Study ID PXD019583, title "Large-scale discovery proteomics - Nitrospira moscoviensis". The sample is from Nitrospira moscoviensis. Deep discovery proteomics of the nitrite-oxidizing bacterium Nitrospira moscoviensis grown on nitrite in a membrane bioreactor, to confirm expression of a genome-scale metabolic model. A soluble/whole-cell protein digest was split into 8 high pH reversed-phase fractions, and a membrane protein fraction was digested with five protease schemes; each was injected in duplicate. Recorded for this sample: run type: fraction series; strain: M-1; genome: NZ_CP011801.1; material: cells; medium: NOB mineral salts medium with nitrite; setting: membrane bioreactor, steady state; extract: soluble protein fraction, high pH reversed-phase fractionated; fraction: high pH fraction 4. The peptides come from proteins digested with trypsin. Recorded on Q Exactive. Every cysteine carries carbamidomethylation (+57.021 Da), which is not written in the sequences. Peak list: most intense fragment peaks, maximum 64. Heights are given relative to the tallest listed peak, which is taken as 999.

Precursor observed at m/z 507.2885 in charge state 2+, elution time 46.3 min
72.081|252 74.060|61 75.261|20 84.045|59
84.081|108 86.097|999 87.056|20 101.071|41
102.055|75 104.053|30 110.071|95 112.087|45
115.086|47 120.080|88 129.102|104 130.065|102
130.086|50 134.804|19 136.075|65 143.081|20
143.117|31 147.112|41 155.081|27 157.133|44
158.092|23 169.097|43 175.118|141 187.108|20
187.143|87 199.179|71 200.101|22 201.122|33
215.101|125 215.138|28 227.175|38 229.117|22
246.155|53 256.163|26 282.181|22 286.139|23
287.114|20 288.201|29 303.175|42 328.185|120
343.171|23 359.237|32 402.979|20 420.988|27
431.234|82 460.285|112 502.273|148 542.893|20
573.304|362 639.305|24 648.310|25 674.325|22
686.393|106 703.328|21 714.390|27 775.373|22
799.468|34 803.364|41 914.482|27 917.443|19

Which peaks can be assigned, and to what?
imm. L/I 86.097; y6 573.304; imm. V 72.081; y5 502.273; b2 215.101; b3 328.185; y7 686.393; y4 431.234; internal-LL-CO 199.179; imm. Q-NH3 84.045; internal-AA-CO 115.086; imm. R-NH3 112.087; imm. Q 101.071; internal-LL 227.175; y8 799.468; internal-DL-CO 201.122; y9 914.482; internal-LAA 256.163; y3-NH3 343.171; internal-AQ 200.101; internal-DL 229.117; internal-AA 143.081; a2 187.108

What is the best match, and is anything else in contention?
#1 VDLLAAAQRG (near certain, 99%)

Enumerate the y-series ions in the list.
y4, y5, y6, y7, y8 and y9.

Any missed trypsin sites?
After R9; 1 in total.